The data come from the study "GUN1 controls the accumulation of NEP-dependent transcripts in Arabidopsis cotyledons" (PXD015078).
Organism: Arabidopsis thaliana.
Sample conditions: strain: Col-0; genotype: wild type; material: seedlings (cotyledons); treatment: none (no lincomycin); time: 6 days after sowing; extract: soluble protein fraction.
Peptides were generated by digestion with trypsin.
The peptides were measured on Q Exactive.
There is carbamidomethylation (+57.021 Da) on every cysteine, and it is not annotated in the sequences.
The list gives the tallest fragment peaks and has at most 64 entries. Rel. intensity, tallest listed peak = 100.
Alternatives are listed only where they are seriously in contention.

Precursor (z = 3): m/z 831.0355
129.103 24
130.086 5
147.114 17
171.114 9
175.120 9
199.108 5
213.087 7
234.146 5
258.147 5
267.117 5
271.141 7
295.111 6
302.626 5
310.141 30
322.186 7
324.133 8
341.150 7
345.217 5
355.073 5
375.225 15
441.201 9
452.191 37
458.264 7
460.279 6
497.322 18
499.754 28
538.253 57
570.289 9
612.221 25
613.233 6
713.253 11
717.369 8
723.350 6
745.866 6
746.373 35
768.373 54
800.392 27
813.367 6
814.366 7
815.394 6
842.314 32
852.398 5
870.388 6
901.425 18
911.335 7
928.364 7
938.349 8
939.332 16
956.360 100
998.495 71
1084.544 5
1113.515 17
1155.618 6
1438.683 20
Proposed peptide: [+42.0106]-SGHQCTENPPDLDPTSGSGHVEK 99%
Calculated mass: 2490.0717 Da
Backbone bonds with an ion: 11 of 22
Measured neutral mass: 2490.085 Da
Peak annotations:
mz,ion
129.103,y(1)-H2O
130.086,y(1)-NH3
147.114,y(1)
171.114,internal PT-CO
199.108,internal PT
213.087,internal PD
258.147,y(2)-H2O
310.141,internal PPD
324.133,b(3)
375.225,y(3)
441.201,internal PDLD
452.191,b(4)
499.754,y(10)(2+)
538.253,internal PPDLD
612.221,b(5)
768.373,y(15)(2+)
800.392,y(8)
842.314,b(7)
928.364,a(8)
938.349,b(8)-H2O
939.332,b(8)-NH3
956.360,b(8)
998.495,y(10)
1113.515,y(11)
1438.683,y(14)